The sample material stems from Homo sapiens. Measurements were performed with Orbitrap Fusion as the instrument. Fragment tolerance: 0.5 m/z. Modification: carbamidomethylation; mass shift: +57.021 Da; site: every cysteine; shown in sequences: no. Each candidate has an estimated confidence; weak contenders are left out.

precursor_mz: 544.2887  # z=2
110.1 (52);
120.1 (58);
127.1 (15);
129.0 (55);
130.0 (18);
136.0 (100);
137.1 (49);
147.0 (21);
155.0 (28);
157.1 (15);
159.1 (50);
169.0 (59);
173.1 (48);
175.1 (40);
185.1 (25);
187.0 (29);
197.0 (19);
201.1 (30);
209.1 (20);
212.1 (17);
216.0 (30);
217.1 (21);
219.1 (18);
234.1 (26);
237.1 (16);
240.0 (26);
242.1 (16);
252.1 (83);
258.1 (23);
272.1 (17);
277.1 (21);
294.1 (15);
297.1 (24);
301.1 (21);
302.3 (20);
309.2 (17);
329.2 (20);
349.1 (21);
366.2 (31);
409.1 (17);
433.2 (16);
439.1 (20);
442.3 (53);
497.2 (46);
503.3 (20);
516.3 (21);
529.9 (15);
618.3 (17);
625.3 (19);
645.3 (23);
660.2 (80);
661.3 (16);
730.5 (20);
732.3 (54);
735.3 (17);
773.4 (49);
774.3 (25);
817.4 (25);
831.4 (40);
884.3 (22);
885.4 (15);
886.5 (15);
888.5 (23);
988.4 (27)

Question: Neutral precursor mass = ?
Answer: Evaluating 2 × (m/z − 1.00728) gives 1086.563 Da.

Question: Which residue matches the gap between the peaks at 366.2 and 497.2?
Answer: With a residue mass of 131.0, methionine (M) matches the gap of 131.0.

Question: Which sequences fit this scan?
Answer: VSQLYMNPK[Label:13C(6)15N(2)] (near certain)

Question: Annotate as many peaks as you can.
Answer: 136.0: imm(Y); 155.0: y1; 159.1: a2; 169.0: b2-18; 187.0: b2; 234.1: y2-18; 252.1: y2; 297.1: b3-18; 349.1: y3-17; 366.2: y3; 497.2: y4; 660.2: y5; 661.3: y5 13C; 773.4: y6; 774.3: y6 13C; 884.3: y7-17; 885.4: y7-17 13C; 988.4: y8

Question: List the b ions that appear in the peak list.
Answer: b2.

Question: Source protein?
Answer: Glycogen phosphorylase, liver form (PYGL, P06737), residues 788 to 796.

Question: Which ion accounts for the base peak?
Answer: It is imm(Y) at m/z 136.0: the immonium ion of tyrosine.

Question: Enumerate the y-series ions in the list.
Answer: y1, y2, y3, y4, y5, y6 and y8.